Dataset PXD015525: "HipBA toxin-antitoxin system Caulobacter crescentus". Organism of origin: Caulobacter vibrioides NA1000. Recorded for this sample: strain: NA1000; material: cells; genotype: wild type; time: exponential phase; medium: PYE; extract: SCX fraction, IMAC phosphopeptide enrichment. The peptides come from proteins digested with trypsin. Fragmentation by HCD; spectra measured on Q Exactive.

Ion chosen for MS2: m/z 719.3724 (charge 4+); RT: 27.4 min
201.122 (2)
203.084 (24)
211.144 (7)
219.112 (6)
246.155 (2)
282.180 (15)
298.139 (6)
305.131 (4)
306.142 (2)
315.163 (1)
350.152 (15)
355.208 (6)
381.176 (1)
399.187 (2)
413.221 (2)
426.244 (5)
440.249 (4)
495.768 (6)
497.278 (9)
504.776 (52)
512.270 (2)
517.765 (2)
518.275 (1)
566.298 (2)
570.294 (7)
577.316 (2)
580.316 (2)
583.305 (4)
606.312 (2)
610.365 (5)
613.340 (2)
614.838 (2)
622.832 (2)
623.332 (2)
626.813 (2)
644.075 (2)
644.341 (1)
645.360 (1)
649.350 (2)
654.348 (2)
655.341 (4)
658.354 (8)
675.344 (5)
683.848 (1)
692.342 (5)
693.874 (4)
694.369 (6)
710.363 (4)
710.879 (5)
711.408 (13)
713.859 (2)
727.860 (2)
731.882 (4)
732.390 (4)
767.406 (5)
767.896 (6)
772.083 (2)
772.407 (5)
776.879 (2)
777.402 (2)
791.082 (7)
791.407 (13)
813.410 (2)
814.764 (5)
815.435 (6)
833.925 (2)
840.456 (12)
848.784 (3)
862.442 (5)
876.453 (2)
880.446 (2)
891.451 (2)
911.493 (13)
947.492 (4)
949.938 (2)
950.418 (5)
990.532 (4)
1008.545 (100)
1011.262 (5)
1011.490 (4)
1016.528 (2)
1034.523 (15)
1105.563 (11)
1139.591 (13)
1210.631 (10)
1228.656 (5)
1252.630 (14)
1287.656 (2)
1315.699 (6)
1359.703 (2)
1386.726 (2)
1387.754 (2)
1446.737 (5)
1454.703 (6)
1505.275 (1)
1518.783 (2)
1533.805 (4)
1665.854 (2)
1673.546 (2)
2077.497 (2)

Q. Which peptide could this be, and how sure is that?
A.
  AMFASGVVDHPLTGAPLAMPAETLAAHAK - 0.99

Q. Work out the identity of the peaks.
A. 1008.55 [y10], 504.78 [y10++], 203.08 [b2], 282.18 [internal-APL], 350.15 [b3], 911.49 [y9], 711.41 [y7], 1139.59 [y11], 840.46 [y8], 1210.63 [y12], 497.28 [y5], 570.29 [y11++], 211.14 [internal-PL], 298.14 [internal-PAE], 219.11 [internal-FA], 1454.70 [b15], 355.21 [y3], 495.77 [y10-H2O++], 710.88 [y14++], 610.37 [y6], 692.34 [b14++], 426.24 [y4], 990.53 [y10-H2O], 440.25 [internal-PLTGA], 583.31 [internal-PAETLA], 727.86 [b15++], 306.14 [internal-FAS], 413.22 [internal-PLAM], 399.19 [internal-PAET], 512.27 [internal-PAETL], 201.12 [y2-NH3], 315.16 [internal-ASGV]

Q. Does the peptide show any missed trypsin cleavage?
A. Count: 0.

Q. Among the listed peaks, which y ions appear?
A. y3, y4, y5, y6, y7, y8, y9, y10, y11, y12 and y14.

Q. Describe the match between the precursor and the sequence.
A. The calculated m/z is 719.3715, so the error is +1.3 ppm.